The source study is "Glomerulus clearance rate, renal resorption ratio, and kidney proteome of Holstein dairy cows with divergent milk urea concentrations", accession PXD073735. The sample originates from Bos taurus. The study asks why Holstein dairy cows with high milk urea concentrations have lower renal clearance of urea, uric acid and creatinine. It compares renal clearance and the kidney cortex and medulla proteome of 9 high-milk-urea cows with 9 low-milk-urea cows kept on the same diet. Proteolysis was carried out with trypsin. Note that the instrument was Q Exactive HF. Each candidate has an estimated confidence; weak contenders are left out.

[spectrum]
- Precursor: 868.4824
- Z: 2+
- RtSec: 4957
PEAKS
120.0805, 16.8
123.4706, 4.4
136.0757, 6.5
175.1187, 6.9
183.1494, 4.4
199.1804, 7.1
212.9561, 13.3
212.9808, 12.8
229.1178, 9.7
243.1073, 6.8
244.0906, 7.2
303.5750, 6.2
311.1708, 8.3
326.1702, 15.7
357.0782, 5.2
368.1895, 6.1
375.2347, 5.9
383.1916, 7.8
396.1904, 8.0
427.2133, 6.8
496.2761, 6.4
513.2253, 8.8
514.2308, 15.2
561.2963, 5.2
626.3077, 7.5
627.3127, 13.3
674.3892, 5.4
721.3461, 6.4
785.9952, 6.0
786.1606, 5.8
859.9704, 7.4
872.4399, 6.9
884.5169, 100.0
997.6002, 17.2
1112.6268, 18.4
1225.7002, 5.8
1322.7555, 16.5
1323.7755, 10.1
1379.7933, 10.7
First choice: EGGLGPLN[Deamidated]IPLLADVTR (firm)
Modifications: deamidation on N8
Monoisotopic mass: 1734.9516 Da
Precursor mass error: -0.8 ppm
Intensity explained: 58%
Backbone bonds with an ion: 11 of 16
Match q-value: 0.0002
Protein match: Peroxiredoxin-2 (PRDX2, Q9BGI3)
Position in protein: 94-110
Measured neutral mass: 1734.950 Da
Residues whose order the peaks leave open: E1-G3, P10-L11, A13-D14, V15-T16
Assigned peaks:
ion	m/z
y1	175.1187
int LN[Deamidated]	229.1178
b3	244.0906
int PLN[Deamidated]	326.1702
y3	375.2347
int GPLN[Deamidated]	383.1916
b5-H2O	396.1904
y5	561.2963
y6	674.3892
b8-H2O	721.3461
precursor-NH3^2	859.9704
y8	884.5169
y9	997.6002
y10	1112.6268
y11	1225.7002
y12	1322.7555
y13	1379.7933